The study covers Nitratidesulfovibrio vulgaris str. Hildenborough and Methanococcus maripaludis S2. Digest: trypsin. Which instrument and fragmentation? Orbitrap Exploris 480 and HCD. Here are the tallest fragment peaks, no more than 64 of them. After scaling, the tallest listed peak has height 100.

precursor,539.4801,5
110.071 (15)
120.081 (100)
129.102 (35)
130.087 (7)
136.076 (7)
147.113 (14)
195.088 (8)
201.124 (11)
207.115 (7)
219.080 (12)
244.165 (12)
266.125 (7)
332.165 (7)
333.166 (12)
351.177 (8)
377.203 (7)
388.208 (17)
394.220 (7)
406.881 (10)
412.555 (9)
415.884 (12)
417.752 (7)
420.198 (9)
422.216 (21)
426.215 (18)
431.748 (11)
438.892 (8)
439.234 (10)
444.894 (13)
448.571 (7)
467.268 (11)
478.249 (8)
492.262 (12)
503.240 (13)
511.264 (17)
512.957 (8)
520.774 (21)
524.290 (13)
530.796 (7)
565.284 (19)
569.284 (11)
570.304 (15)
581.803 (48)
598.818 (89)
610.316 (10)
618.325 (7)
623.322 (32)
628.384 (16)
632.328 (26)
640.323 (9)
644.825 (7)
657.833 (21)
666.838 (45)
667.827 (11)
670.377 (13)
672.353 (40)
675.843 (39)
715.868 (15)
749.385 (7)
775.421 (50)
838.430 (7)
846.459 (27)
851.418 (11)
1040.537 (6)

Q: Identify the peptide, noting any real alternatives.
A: KRTEIPHANDTSFGVGHAPLSTTEK - very strong

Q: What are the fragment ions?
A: immonium H = 110.07; immonium F = 120.08; y1-H2O = 129.10; y1-NH3 = 130.09; y1 = 147.11; GH internal = 195.09; LS internal = 201.12; GHA internal = 266.13; GVGH internal = 351.18; y3 = 377.20; PHAN internal = 420.20; b7^2 = 431.75; y13^3 = 448.57; b8^2 = 467.27; y4 = 478.25; y9^2 = 492.26; y15^3 = 511.26; y10^2 = 520.77; b9^2 = 524.29; y5 = 565.28; y11^2 = 570.30; b10^2 = 581.80; y12^2 = 598.82; b11-H2O^2 = 623.32; b5 = 628.38; b11^2 = 632.33; b18^3 = 640.32; b12-H2O^2 = 666.84; y13^2 = 672.35; b12^2 = 675.84; y14^2 = 715.87; y7 = 775.42; y8 = 846.46; y10 = 1040.54

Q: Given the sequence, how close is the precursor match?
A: Calculated m/z: 539.4787; error: +2.7 ppm.